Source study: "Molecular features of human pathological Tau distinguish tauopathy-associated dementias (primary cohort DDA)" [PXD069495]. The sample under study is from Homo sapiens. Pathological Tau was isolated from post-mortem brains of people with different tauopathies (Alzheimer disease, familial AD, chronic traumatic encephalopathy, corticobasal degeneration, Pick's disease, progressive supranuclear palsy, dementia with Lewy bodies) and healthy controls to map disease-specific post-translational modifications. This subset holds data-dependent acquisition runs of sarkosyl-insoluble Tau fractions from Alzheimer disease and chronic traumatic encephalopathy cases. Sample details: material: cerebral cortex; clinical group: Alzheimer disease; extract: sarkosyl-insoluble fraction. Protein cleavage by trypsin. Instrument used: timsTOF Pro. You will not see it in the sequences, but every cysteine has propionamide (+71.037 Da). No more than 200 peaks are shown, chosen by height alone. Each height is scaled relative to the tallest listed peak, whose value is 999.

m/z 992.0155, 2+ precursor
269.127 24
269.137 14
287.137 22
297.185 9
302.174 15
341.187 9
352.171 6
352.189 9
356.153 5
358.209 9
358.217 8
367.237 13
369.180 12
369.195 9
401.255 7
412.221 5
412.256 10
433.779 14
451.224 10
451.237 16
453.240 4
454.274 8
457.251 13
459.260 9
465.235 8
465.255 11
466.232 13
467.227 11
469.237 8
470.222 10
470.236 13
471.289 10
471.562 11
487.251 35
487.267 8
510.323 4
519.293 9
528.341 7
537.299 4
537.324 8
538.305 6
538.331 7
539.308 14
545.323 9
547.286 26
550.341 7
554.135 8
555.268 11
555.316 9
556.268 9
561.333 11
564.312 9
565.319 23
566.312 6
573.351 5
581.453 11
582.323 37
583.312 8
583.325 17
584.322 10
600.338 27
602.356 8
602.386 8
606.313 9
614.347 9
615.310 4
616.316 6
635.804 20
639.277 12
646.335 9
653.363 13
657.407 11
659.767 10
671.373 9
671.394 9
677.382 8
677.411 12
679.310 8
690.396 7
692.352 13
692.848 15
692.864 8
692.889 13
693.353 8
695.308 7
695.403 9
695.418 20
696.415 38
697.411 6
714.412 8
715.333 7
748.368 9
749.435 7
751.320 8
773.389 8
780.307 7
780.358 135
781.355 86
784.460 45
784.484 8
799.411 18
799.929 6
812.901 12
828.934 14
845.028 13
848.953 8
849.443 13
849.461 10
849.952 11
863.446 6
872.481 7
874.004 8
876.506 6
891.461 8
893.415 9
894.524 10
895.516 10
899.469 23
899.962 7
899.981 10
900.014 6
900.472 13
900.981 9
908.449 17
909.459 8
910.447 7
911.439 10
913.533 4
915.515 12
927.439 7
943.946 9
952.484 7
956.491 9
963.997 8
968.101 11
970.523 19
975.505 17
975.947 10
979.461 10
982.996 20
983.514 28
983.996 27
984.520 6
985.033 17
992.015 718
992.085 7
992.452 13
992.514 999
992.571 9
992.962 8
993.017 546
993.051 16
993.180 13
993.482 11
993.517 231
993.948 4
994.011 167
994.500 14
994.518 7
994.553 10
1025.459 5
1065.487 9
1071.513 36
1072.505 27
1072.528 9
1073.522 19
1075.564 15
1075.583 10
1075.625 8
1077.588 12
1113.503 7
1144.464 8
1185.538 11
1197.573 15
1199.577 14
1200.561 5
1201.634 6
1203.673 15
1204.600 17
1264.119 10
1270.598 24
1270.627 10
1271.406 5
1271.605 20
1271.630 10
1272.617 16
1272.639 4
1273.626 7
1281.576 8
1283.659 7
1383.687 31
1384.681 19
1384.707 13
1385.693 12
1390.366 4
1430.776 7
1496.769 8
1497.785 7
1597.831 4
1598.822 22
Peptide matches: {"GQTVTIIAQYKPEEYSR": 0.99}
PTMs: none; Monoisotopic mass: 1982.0109 Da; Matched intensity: 62%; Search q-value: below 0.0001; Source protein: Disks large homolog 4 (DLG4, P78352); Protein positions: 383-399; Taxon: Homo sapiens; Cleavage: one end was not made by the enzyme; Residues whose order the peaks leave open: G1-Q2, P12-R17
Labelled peaks: 269.127 (b3-H2O+); 287.137 (b3+); 302.174 (int TVT); 369.180 (b4-NH3+); 459.260 (a5+); 469.237 (b5-H2O+); 470.222 (b5-NH3+); 487.251 (b5+); 582.323 (b6-H2O+); 583.312 (b6-NH3+); 583.325 (b6-H2O+ M+1); 600.338 (b6+); 635.804 (y10++); 692.352 (y11++); 692.848 (y11++ M+1); 693.353 (y11++ M+2); 695.403 (b7-H2O+); 780.358 (y6+); 781.355 (y6+ M+1); 784.460 (b8+); 799.411 (y13++); 848.953 (y14++); 849.461 (y14++ M+1); 899.469 (y15++); 908.449 (y7+); 909.459 (y7+ M+1); 982.996 (prec-H2O++); 983.514 (prec-NH3++); 992.015 (prec++); 992.514 (prec++ M+1); 993.017 (prec++ M+2); 1071.513 (y8+); 1075.583 (b10+); 1199.577 (y9+); 1203.673 (b11+); 1270.598 (y10+); 1271.605 (y10+ M+1); 1272.617 (y10+ M+2); 1273.626 (y10+ M+3); 1383.687 (y11+); 1384.681 (y11+ M+1); 1385.693 (y11+ M+2); 1496.769 (y12+); 1497.785 (y12+ M+1); 1597.831 (y13+)